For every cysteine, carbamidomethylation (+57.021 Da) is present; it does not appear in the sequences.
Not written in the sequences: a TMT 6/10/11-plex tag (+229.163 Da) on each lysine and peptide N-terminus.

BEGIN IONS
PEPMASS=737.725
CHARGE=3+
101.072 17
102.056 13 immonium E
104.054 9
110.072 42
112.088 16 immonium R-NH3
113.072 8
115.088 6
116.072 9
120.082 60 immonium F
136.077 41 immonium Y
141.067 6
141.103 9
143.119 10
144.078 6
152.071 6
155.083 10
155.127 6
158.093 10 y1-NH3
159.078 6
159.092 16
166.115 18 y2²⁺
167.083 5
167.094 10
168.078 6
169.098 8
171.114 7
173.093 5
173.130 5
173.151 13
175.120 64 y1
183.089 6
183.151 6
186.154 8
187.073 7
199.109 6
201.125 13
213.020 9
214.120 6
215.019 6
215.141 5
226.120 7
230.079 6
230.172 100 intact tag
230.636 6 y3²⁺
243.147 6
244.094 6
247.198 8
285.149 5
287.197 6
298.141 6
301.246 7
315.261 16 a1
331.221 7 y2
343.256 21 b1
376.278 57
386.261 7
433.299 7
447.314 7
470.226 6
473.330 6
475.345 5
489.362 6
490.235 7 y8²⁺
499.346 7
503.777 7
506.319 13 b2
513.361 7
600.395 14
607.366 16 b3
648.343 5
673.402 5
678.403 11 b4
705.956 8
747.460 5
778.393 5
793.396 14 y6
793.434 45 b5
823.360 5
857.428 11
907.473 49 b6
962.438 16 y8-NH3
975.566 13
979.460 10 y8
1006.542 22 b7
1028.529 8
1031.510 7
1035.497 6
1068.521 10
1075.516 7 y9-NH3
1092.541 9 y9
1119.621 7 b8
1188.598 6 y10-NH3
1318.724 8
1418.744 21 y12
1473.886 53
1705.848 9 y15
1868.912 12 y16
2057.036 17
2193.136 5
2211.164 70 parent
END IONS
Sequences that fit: {"IYTADNVLIGEFGEERR": "confident, 99%"}
Modified residues: only the fixed ones
Chemical formula: C95[13C]4H156N25[15N]O31
Intensity explained: 52%
Order not shown by the fragments: G10-E11, F12-E14

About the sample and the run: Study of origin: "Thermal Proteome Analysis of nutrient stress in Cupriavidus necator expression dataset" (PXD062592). In terms of species, the sample is from Cupriavidus necator H16. Recorded for this sample: strain: H16; material: cells. Proteins were cut into peptides with trypsin. Spectrometer: Q Exactive. Peaks come from MaxQuant's processed lists, in which most multiply charged fragments are given as 1+.